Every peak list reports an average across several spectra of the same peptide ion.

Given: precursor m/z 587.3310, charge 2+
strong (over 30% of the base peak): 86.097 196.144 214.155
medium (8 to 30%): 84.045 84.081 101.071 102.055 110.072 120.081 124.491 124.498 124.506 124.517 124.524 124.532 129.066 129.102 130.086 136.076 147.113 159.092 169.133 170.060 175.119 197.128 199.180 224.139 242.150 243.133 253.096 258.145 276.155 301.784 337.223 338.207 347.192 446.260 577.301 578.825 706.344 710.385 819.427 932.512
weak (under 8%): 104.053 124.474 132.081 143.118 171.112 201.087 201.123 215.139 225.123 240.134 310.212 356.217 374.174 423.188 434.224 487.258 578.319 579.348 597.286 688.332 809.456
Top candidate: QIILEMVAEK (prob. 99%)
PTMs: none | Molecular formula: C52H92N12O16S | Calculated mass: 1172.6475 Da | From protein: Uncharacterized HTH-type transcriptional regulator YgbI (ygbI, P52598) | Residues: 8-17 | Taxon: Escherichia coli | Residues the ladder does not order: Q1-I2
Ion assignments: 84.045 Imm-E-18, 84.081 Imm-K-17, 86.097 Imm-L/I, 101.071 a(1), 102.055 Imm-E, 104.053 Imm-M, 129.102 y(1)-18, 130.086 y(1)-17, 143.118 internal VA-28, 147.113 y(1), 171.112 internal VA, 201.087 internal AE, 214.155 a(2), 215.139 internal LE-28, 224.139 b(2)-18, 225.123 b(2)-17, 242.150 b(2), 243.133 internal LE, 258.145 y(2)-18, 276.155 y(2), 337.223 b(3)-18, 338.207 b(3)-17, 347.192 y(3), 356.217 internal ILE, 374.174 internal LEM, 446.260 y(4), 487.258 internal ILEM, 577.301 y(5), 578.319 p-18^2, 579.348 b(5)-18, 688.332 y(6)-18, 706.344 y(6), 710.385 b(6)-18, 809.456 b(7)-18, 819.427 y(7), 932.512 y(8)

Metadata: The sample derives from Escherichia coli. Fragmentation technique: HCD.